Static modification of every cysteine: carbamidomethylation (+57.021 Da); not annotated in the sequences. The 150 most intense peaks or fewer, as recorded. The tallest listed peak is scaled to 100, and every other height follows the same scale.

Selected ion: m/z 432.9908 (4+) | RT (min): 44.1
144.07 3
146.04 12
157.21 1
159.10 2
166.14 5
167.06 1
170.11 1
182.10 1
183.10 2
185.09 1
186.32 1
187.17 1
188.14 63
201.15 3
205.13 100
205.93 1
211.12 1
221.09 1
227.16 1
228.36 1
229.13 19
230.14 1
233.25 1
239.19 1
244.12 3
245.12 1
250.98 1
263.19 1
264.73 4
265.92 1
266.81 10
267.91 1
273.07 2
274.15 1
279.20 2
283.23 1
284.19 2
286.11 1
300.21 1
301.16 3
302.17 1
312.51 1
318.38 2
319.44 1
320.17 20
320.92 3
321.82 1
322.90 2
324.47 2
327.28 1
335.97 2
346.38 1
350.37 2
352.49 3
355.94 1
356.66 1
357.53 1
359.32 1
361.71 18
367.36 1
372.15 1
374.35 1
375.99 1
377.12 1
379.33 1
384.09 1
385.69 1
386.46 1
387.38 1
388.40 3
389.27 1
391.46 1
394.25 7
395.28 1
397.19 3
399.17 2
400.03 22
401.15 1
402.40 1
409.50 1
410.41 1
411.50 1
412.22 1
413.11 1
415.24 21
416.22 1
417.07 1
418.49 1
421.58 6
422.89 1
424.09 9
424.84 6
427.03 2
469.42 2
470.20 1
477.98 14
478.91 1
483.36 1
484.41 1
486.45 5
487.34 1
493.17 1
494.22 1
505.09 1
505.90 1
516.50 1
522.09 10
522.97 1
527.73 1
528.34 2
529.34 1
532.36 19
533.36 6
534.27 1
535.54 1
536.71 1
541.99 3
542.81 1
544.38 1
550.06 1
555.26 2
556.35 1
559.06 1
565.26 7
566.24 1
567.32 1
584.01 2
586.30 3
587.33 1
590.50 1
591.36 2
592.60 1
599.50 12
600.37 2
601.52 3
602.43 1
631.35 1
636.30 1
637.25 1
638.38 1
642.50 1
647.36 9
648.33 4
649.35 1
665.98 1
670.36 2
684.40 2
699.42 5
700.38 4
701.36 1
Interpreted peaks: 166.14 y1, 266.81 y4++, 279.20 y2, 361.71 b9+++, 399.17 b3, 400.03 b10+++, 477.98 b8++, 522.09 b13+++, 532.36 y4, 533.36 y4 isotope, 541.99 b9++, 599.50 b10++, 601.52 y10++, 647.36 y5, 648.33 y5 isotope
Proposed sequence: REIENKAIQDPRLF (very high, 99%)
PTMs: none
Elemental formula: C76H125N23O23
Theoretical neutral mass: 1727.9319 Da
Protein: Polymeric immunoglobulin receptor (PIGR, P01833)
Measured neutral mass: 1727.934 Da

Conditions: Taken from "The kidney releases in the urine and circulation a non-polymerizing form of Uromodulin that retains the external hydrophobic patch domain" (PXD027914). The sample was taken from Homo sapiens. Proteins were digested with chymotrypsin. Precursor fragmentation: CID. Fragment masses are of low resolution, good to about 0.5 m/z.